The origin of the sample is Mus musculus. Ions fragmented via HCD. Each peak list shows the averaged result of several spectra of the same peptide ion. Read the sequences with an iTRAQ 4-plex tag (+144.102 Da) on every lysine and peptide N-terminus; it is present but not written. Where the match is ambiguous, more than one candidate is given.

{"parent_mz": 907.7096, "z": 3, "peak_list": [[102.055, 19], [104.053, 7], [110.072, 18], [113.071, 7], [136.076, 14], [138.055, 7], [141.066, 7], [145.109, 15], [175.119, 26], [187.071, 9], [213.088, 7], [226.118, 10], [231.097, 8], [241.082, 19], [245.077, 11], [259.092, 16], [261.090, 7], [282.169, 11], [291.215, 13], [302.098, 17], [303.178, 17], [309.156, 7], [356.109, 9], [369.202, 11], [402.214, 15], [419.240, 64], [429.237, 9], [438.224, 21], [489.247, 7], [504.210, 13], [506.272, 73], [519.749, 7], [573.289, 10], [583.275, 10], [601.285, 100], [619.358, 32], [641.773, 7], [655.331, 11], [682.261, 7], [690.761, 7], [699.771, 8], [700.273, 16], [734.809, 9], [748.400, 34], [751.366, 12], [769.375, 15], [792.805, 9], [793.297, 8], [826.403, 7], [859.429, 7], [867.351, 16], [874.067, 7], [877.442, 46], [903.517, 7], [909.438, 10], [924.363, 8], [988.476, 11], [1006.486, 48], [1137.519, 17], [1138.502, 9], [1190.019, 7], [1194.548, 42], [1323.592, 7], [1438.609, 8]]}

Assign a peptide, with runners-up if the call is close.
HSS[Phospho]YPAGTEEDEGMEEELSPFR - 90%; or HS[Phospho]SYPAGTEEDEGMEEELSPFR - 5%
Positional isomers that this scan does not fully resolve.

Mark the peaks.
Imm-E at 102.055, Imm-M at 104.053, Imm-H at 110.072, Imm-Y at 136.076, tag ion at 145.109, y1 at 175.119, int EG at 187.071, int TE-H2O at 213.088, int PAG at 226.118, int TE at 231.097, int EE-H2O at 241.082, int ED at 245.077, int EE at 259.092, int ME at 261.090, b1 at 282.169, int DEG at 302.098, b2 at 369.202, y3-NH3 at 402.214, y3 at 419.240, b3-H3PO4 at 438.224, y4-NH3 at 489.247, b8-H2O²⁺ at 504.210, y4 at 506.272, b4-H3PO4 at 601.285, y5 at 619.358, b11-H2O²⁺ at 690.761, b11²⁺ at 699.771, y6 at 748.400, b6-H3PO4 at 769.375, b13²⁺ at 792.805, b13²⁺ isotope at 793.297, b7-H3PO4 at 826.403, y7-H2O at 859.429, b6 at 867.351, y7 at 877.442, y8-H2O at 988.476, y8 at 1006.486, y9 at 1137.519, y10 at 1194.548, y11 at 1323.592, y12 at 1438.609

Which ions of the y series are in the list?
y1, y3, y4, y5, y6, y7, y8, y9, y10, y11 and y12.

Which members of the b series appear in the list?
b1, b2, b6, b11 and b13.

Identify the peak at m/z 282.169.
The identity of the m/z 282.169 peak is b1: the first residue (H), charge 1+.

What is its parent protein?
Bcl2-associated agonist of cell death (Bad, Q61337), residues 110 to 131.